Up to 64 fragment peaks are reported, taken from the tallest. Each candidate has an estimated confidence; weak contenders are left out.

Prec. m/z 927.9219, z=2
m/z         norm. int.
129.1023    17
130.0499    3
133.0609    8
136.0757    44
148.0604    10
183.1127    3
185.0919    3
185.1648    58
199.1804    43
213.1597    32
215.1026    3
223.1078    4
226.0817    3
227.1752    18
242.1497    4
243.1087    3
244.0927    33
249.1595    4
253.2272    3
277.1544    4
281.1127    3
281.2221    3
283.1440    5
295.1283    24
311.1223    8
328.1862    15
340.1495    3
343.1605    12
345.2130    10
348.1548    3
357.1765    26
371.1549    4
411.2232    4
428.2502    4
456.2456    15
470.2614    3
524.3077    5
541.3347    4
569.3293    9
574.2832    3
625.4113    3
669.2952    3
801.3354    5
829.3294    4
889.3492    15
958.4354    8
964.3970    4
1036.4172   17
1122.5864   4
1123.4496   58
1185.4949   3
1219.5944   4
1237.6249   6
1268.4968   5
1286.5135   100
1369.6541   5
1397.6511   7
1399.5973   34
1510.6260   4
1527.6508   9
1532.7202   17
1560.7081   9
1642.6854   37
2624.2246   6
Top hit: LVDQLYSFRDC[+57.0215]YFE 0.99
PTMs: carbamidomethylation on C11
Chemical formula: C85H119N19O26S
Mass error: -0.1 ppm
Matched intensity: 76%
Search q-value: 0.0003
From protein: Tetratricopeptide repeat protein 5 (TTC5, Q8N0Z6)
Residues: 19-32
Observed mass: 1853.829 Da
Residues whose order the peaks leave open: L1-V2
Marked peaks:
- y1-H2O, 130.0499
- Y immonium, 136.0757
- y1, 148.0604
- a2, 185.1648
- b2, 213.1597
- internal VD, 215.1026
- internal QL, 242.1497
- internal DQ, 244.0927
- internal LY-CO, 249.1595
- internal LY, 277.1544
- y2, 295.1283
- b3, 328.1862
- internal VDQ, 343.1605
- internal DQL, 357.1765
- a4, 428.2502
- b4, 456.2456
- a5, 541.3347
- b5, 569.3293
- y6, 889.3492
- y7, 1036.4172
- b9, 1122.5864
- y8, 1123.4496
- b10, 1237.6249
- y9-H2O, 1268.4968
- y9, 1286.5135
- a11, 1369.6541
- b11, 1397.6511
- y10, 1399.5973
- y11-NH3, 1510.6260
- y11, 1527.6508
- a12, 1532.7202
- b12, 1560.7081
- y12, 1642.6854

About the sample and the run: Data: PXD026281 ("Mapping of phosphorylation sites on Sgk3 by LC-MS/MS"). Derived from Homo sapiens. The study maps phosphorylation sites on recombinant human Sgk3 kinase purified from two expression hosts, insect Sf9 cells and human HEK 293T cells, to check stimulation loop, turn motif and hydrophobic motif phosphorylation. Each purified protein was digested with GluC and analysed by LC-MS/MS. Sample details: strain: HEK 293T cells (expression host); material: purified recombinant Sgk3 protein; extract: GluC digest. Digest: Glu-C. The measurements were made on Q Exactive. These are deconvoluted peaks, so an ion of higher charge, the precursor included, can appear at its 1+ m/z.